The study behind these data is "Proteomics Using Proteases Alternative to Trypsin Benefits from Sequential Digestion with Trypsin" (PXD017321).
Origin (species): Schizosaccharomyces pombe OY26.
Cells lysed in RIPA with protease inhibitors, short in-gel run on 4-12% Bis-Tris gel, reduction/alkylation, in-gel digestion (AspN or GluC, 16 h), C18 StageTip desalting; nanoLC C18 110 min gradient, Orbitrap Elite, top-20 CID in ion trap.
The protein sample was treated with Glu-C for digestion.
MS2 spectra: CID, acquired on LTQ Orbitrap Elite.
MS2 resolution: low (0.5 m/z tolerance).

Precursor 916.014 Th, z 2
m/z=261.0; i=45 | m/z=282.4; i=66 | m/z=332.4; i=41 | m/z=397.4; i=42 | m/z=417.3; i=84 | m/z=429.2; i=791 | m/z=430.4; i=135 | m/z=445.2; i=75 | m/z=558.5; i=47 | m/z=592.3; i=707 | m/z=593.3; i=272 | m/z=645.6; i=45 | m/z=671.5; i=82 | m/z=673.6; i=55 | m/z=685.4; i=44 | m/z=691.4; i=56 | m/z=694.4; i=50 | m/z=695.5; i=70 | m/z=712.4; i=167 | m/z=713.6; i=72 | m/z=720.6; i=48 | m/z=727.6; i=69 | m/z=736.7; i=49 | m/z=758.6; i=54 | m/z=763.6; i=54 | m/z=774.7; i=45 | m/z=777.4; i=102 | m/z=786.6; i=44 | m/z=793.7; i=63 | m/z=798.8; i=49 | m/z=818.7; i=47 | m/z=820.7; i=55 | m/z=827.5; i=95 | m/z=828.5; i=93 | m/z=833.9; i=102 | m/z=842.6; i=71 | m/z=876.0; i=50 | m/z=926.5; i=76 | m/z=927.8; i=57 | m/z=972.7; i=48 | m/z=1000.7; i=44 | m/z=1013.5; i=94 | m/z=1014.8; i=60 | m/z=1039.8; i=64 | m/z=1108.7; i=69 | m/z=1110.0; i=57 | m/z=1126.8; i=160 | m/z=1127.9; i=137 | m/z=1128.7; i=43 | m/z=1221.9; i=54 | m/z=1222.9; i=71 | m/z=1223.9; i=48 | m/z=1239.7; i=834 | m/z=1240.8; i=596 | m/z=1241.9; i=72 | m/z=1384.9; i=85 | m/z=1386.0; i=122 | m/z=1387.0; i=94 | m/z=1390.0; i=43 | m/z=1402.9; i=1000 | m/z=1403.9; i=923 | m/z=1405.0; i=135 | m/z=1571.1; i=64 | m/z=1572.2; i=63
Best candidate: LSKINGVDVSLIYPALE - 99%
Chemical formula: C84H139N19O26 | Monoisotopic mass: 1830.0139 Da | Intensity explained: 69%
Ions assigned: 429.2 [y4], 592.3 [y5], 712.4 [b7], 827.5 [b8], 926.5 [b9], 1013.5 [b10], 1126.8 [b11], 1239.7 [b12], 1402.9 [b13], 694.4 [b7-H2O], 695.5 [b7-NH3], 1108.7 [b11-H2O], 1384.9 [b13-H2O], 430.4 [y4 iso1], 593.3 [y5 iso1], 713.6 [b7 iso1], 1127.9 [b11 iso1], 1240.8 [b12 iso1], 1403.9 [b13 iso1]